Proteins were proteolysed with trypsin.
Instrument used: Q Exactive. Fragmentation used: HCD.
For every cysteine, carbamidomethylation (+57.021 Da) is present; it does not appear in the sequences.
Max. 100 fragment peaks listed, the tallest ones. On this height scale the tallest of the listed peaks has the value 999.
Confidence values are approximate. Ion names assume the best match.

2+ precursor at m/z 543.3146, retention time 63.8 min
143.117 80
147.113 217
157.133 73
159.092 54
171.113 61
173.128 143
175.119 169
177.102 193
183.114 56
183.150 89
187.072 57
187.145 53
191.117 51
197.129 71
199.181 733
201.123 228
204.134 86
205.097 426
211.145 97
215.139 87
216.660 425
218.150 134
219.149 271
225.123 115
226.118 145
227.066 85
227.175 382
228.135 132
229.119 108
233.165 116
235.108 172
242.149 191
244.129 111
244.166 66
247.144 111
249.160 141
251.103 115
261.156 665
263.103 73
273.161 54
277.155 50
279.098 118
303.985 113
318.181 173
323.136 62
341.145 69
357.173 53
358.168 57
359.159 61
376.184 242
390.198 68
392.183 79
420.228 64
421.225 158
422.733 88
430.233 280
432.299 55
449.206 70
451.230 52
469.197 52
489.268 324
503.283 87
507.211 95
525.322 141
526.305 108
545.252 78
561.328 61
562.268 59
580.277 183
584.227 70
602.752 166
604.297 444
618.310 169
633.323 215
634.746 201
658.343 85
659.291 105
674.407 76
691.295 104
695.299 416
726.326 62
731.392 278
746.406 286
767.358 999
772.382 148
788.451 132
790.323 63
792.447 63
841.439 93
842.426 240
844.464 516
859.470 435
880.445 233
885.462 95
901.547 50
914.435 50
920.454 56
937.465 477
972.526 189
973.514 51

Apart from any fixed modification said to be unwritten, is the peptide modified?
No, none to report.

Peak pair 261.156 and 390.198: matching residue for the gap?
The peaks are 129.042 apart, matching glutamate (E) with residue mass 129.043.

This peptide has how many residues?
Residues: 9.

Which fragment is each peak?
- 147.113: y1
- 199.181: a2
- 227.175: b2
- 244.129: y2-NH3
- 261.156: y2
- 390.198: y3
- 421.225: y7-H2O^2+
- 430.233: y7^2+
- 503.283: y4
- 618.310: y5
- 731.392: y6
- 841.439: y7-H2O
- 842.426: y7-NH3
- 972.526: y8

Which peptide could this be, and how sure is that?
ILQLDLENK (secure)
Apparently also in the isolation window: FGIYDIDNK/2 at m/z 542.77, with b2 205.097, b3 318.181, y3 376.184, y4 489.268, y5 604.297, y6 767.358, y7 880.445, y8 937.465